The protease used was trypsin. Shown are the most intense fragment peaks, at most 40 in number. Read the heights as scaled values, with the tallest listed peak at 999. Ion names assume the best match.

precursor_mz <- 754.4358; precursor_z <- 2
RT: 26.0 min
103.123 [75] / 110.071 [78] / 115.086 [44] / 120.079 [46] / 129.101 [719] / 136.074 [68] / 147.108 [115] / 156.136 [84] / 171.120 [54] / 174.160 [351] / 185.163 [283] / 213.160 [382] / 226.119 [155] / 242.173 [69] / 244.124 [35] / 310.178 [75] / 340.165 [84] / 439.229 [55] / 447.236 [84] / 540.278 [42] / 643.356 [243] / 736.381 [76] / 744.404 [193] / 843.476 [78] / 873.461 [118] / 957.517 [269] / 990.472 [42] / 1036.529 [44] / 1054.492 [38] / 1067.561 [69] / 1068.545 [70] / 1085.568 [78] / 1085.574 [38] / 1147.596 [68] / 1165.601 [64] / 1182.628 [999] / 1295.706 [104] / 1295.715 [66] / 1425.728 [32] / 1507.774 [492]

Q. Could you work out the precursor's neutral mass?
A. From (m/z − 1.00728) × 2 we get 1506.857 Da.

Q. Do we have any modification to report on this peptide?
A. Modifications to report: none.

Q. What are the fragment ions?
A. {"310.18": "y2", "447.24": "y3", "643.36": "y5", "744.40": "y6", "843.48": "y7", "957.52": "y8", "1085.57": "y9", "1182.63": "y10", "1295.71": "y11", "213.16": "b2", "129.10": "y1-H2O", "1067.56": "y9-H2O", "1068.55": "y9-NH3", "1165.60": "y10-NH3", "185.16": "a2", "226.12": "int PQ", "439.23": "int PQNV", "540.28": "int PQNVT", "110.07": "imm H", "136.07": "imm Y"}

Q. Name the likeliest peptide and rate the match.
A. VILPQNVTPVHYK
Confidence: secure

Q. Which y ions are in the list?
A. y2, y3, y5, y6, y7, y8, y9, y10 and y11.